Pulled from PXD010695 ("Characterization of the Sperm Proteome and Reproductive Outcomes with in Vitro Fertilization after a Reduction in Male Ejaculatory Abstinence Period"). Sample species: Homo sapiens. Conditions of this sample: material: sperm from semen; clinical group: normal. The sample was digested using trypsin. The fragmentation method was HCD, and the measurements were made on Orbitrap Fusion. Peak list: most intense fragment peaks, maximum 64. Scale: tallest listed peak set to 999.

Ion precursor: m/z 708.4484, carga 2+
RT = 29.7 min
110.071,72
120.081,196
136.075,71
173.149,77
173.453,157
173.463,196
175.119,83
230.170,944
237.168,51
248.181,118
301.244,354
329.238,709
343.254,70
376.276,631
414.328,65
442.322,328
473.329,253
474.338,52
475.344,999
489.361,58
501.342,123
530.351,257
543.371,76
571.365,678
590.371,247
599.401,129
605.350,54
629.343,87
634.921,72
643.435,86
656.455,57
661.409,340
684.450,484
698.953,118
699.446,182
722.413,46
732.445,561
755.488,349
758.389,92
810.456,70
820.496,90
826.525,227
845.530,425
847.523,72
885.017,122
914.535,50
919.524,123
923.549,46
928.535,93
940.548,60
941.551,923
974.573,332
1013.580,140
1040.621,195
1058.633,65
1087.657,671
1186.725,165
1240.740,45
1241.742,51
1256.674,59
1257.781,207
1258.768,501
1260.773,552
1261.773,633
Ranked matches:
#1 [+229.1629]-VLELAADVK[+229.1629] (very strong, 99%)
Modified residues: a TMT 6/10/11-plex tag on the N-terminus and a TMT 6/10/11-plex tag on K9
Monoisotopic mass: 1414.8801 Da
Matched intensity: 64%
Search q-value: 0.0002
Source protein: Dynein axonemal heavy chain 2 (DNAH2, Q9P225)
Position in protein: 4154-4162
Residues whose order the peaks leave open: none
Assignments: y2 at 475.344, intact tag at 230.170, b7 at 941.551, b1 at 329.238, b3 at 571.365, y8 at 1087.657, y1 at 376.276, y5 at 732.445, b4 at 684.450, y6 at 845.530, a1 at 301.244, b5 at 755.488, y4 at 661.409, y7 at 974.573, b2 at 442.322, y3 at 590.371, b6 at 826.525, b8 at 1040.621, parent-H2O++ at 699.446, a3 at 543.371, a2 at 414.328, a4 at 656.455, b7-H2O at 923.549